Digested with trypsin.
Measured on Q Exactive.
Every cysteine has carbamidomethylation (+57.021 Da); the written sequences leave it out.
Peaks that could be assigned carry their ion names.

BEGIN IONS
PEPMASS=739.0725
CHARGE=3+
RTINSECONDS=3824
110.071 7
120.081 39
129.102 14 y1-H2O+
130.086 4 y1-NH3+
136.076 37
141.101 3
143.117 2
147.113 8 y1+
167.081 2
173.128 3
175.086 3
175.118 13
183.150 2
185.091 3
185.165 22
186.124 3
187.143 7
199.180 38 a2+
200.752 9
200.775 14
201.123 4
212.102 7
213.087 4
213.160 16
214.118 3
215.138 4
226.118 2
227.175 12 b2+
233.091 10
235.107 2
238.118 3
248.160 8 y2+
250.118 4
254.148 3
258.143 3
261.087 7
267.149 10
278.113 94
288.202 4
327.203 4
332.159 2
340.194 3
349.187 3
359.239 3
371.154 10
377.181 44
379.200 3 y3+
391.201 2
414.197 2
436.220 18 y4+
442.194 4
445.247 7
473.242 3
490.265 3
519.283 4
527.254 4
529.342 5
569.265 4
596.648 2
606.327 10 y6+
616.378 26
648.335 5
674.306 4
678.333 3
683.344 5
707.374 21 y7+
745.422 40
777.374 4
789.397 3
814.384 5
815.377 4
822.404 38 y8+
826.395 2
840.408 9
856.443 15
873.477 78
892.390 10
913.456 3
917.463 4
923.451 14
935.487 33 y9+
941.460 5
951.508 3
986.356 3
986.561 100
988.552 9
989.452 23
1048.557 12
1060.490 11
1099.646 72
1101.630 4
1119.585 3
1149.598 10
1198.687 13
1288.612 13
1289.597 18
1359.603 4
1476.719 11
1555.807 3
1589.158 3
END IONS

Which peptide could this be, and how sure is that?
IIPNKNDGTLTIIDTGIGMTK (prob. 99%)